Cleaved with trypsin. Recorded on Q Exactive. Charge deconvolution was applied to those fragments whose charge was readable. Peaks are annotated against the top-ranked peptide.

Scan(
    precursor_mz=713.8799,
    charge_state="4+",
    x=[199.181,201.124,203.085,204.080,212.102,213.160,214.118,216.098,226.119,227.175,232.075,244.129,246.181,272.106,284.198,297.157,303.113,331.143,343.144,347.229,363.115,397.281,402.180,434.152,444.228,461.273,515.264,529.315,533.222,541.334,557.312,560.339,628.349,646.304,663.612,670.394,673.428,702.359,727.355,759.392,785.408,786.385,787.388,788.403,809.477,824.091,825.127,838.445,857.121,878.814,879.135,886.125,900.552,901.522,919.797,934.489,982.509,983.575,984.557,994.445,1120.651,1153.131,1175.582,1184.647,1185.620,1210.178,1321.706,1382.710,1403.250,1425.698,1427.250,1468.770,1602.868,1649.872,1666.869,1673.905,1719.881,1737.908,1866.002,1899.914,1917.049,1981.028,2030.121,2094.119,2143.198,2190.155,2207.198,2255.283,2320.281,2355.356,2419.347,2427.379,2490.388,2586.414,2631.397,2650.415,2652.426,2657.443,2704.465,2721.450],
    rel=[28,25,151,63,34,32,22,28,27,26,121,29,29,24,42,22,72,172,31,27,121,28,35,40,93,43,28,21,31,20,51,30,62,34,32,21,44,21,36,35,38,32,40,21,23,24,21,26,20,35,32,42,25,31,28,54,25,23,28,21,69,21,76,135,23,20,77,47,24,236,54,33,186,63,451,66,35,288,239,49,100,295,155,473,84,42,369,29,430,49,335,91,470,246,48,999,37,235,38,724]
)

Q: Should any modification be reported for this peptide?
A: Yes, the peptide bears carbamidomethylation on C3 and oxidation on M17.

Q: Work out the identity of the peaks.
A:
  199.181 internal-LL-CO
  201.124 internal-TV
  203.085 b2
  204.080 internal-AC(+57.02)-CO
  213.160 internal-VL
  214.118 internal-VN
  216.098 internal-NT
  227.175 internal-LL
  232.075 internal-AC(+57.02)
  244.129 internal-DK
  246.181 y2
  284.198 internal-AVL
  303.113 internal-AC(+57.02)A
  331.143 internal-C(+57.02)AV
  347.229 y3
  363.115 b3
  397.281 internal-AVLL
  402.180 internal-AC(+57.02)AV
  434.152 b4
  444.228 internal-C(+57.02)AVL
  461.273 y4
  533.222 b5
  560.339 y5
  646.304 b6
  673.428 y6
  759.392 b7
  785.408 y13++
  900.552 y8
  982.509 y17-NH3++
  1120.651 y10-CH4SO
  1184.647 y10
  1210.178 y21++
  1321.706 y11
  1468.770 y12
  1602.868 y14-CH4SO
  1666.869 y14
  1673.905 y15-CH4SO
  1737.908 y15
  1866.002 y16
  1981.028 y17
  2030.121 y18-CH4SO
  2094.119 y18
  2143.198 y19-CH4SO
  2190.155 y19-NH3
  2207.198 y19
  2320.281 y20
  2355.356 y21-CH4SO
  2419.347 y21
  2490.388 y22
  2586.414 y23-CH4SO
  2650.415 y23
  2657.443 y24-CH4SO
  2721.450 y24

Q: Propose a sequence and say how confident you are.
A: MAC(+57.02)AVLLLDKAPTFHHM(+15.99)QVLVNTVK
Confidence: high

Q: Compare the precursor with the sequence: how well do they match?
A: The error is -0.2 ppm, given a calculated m/z of 713.8800.